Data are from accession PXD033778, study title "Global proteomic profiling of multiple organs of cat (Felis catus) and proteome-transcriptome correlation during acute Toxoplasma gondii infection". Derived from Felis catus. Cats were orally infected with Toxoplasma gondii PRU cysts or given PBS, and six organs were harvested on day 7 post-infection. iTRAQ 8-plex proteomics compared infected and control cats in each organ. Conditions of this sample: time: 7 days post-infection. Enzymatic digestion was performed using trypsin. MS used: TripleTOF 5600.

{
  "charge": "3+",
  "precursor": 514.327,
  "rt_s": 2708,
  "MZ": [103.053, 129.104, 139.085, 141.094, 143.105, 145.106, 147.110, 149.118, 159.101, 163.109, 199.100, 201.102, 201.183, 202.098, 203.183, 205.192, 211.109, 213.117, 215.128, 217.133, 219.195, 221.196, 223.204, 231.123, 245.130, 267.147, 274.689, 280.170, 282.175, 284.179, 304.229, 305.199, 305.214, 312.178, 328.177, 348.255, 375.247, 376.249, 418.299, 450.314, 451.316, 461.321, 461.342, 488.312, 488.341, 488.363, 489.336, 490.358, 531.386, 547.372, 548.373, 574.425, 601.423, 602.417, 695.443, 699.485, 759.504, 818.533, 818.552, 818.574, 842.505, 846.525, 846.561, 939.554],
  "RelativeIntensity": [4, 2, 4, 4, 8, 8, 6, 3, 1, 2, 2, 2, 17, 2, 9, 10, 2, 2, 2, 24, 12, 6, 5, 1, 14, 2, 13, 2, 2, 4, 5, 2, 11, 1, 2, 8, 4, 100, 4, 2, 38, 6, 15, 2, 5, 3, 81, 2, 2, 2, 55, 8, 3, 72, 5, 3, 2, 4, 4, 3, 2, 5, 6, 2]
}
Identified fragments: y(1) +K(itraq8) at 451.316; y(2) +P at 548.373; y(2)++ at 274.689; y(3) +F at 695.443; y(4) +F at 842.505; y(5) +P at 939.554; b(1) +(itraq8)-A at 376.249; b(2) +I at 489.336; b(3) +L at 602.417; b(5) +PF at 846.525; a(1) at 348.255; a(2) at 461.342; a(3) at 574.425; PF-CO internal at 217.133; PF internal at 245.130; cleaved tag at 305.214
Best hit: (itraq8)-AILPFFPK(itraq8) [near certain]
Elemental formula: C63[13C]14H121N15[15N]2O15; Matched intensity: 71%; Backbone bonds with an ion: 7 of 7; Protein's organism: Felis catus; Stretches of unproven order: none